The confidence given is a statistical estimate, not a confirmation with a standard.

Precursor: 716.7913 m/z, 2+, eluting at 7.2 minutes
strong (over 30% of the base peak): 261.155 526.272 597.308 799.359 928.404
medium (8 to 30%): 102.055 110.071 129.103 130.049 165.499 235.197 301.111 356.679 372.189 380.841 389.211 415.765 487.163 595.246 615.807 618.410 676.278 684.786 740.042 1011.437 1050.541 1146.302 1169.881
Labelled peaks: 102.055 is imm E; 110.071 is imm H; 129.103 is y1-H2O; 261.155 is y2; 301.111 is int(GEN); 372.189 is y3-NH3; 389.211 is y3; 487.163 is b5-H2O; 526.272 is y4; 595.246 is y10++; 597.308 is y5; 684.786 is parent-CH4SO++; 799.359 is y7; 928.404 is y8
Candidate: GGENM(ox)ESDAHQNK
P(correct): 99%
Mods: oxidation on M5
Chemical formula: C54H85N19O25S
Mass error: -0.3 ppm
Protein match: TMED2 (MEDL_67900, A0A8S3VIF2)
Protein positions: 121-133
Measured neutral mass: 1431.568 Da

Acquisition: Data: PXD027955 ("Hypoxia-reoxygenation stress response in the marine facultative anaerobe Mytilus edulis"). Taxonomy: Mytilus edulis. Recorded for this sample: material: digestive gland mitochondria; extract: phosphoprotein enrichment; treatment: normoxic control. Protease: trypsin. The peptides were measured on Q Exactive.